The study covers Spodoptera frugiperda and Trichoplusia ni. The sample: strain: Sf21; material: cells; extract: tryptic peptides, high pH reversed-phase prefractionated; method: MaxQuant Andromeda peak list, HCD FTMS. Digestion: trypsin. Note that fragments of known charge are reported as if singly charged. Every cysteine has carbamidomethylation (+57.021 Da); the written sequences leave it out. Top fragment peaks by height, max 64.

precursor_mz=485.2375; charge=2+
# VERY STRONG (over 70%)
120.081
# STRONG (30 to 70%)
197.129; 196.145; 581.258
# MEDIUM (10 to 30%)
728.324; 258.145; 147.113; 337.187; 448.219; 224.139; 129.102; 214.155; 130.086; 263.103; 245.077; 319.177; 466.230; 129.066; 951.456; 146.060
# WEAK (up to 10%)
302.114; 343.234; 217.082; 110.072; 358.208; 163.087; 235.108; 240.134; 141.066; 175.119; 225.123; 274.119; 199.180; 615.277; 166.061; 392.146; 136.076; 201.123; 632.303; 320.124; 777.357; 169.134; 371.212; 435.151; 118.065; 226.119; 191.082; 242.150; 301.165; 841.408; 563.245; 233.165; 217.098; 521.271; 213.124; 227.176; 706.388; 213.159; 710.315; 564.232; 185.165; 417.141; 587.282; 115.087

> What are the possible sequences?
QLFDEW[Trp->Kynurenin]K (probable)

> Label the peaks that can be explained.
Imm-F at 120.081, y4 at 581.258, y5 at 728.324, y1 at 147.113, y2 at 337.187, y3-H2O at 448.219, b2-H2O at 224.139, y1-H2O at 129.102, a2 at 214.155, y1-NH3 at 130.086, int. FD at 263.103, int. DE at 245.077, y2-H2O at 319.177, y3 at 466.230, int. EW[Trp->Kynurenin]-H2O at 302.114, int. DE-CO at 217.082, int. FD-CO at 235.108, b2-NH3 at 225.123, b5-H2O at 615.277, int. FDE at 392.146, int. EW[Trp->Kynurenin] at 320.124, b3-H2O at 371.212, int. DEW[Trp->Kynurenin] at 435.151, b2 at 242.150, y6 at 841.408, y4-H2O at 563.245, y5-H2O at 710.315, y4-NH3 at 564.232, int. DEW[Trp->Kynurenin]-H2O at 417.141

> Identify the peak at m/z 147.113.
m/z: 147.113 | Ion: y1 | Description: the last residue (K), charge 1+

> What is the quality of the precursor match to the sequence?
From the calculated m/z, 485.2375, an error of +0.1 ppm follows.